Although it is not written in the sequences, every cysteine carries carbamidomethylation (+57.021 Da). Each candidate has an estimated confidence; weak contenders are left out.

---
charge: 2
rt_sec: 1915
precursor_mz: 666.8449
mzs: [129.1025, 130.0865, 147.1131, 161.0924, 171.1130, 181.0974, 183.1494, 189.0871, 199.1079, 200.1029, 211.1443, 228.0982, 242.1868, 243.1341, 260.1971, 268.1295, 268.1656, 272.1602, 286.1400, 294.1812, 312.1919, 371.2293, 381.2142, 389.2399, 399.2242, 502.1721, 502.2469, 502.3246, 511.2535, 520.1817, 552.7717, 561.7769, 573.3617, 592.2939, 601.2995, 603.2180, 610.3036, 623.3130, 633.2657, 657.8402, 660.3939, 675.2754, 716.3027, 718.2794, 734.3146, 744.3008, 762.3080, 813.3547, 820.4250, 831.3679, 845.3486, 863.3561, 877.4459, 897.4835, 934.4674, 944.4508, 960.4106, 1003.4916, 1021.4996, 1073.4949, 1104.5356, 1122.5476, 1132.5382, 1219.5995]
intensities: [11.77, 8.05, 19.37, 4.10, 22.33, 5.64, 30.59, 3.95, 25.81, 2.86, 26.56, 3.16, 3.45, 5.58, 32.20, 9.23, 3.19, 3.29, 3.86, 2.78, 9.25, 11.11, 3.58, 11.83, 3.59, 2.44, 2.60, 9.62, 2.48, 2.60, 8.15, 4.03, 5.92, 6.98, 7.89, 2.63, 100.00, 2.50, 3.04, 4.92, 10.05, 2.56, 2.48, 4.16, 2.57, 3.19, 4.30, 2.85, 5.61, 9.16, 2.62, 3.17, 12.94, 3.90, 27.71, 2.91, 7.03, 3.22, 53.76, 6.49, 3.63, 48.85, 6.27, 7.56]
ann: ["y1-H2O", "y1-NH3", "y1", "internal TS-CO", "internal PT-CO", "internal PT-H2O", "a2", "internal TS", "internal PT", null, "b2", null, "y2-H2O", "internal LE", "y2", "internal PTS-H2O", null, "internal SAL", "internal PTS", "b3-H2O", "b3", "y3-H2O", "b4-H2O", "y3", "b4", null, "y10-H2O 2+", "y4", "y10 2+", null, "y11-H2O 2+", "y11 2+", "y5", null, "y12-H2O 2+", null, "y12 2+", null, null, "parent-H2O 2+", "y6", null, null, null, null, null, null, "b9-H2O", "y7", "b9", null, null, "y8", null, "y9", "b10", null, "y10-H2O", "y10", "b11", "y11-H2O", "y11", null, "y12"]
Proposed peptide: LPTSGGCSALELK
Match probability: 0.99
Elemental formula: C56H97N15O20S; Precursor mass error: -0.2 ppm; Precursor neutral mass: 1331.675 Da

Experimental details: Sample conditions: run type: standard. For these spectra the fragmentation method was HCD. The peptides are synthetic standards.